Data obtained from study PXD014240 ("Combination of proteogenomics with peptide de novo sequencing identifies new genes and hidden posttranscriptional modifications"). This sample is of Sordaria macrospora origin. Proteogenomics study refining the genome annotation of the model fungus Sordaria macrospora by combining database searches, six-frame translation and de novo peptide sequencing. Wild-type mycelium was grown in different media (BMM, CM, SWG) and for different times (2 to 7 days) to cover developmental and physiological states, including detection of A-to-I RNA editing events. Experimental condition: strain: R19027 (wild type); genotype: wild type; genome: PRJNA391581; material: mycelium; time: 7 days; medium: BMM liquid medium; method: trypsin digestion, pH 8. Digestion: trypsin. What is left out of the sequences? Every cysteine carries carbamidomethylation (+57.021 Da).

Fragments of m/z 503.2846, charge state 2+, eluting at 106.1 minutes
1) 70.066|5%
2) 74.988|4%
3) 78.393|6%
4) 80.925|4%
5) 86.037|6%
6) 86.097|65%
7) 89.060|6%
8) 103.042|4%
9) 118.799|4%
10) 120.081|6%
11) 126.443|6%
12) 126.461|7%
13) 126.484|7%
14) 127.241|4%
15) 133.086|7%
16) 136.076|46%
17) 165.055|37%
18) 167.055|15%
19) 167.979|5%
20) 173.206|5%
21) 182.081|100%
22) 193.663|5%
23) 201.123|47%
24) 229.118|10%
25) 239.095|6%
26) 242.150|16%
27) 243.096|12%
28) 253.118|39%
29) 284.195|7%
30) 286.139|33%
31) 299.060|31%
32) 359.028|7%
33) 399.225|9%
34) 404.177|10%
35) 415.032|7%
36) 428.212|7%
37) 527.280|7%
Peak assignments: y1 at 182.081 | y2 at 253.118 | b2 at 229.118 | b3 at 286.139 | b4 at 399.225 | a2 at 201.123 | int LAG at 242.150 | int LGL at 284.195 | imm. L/I at 86.097 | imm. Y at 136.076
Top hit: DLGLLAGIAY, probability 0.99
Modified residues: none
Elemental formula: C47H76N10O14
Error: +0.4 ppm
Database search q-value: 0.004
Protein match: Amidohydrolase-related domain-containing protein (SMACR_09539, A0A8S9A0V4)
Location: 883-892
Taxon: Sordaria macrospora
Order not fixed by the main ion series: D1-L2, L5-I8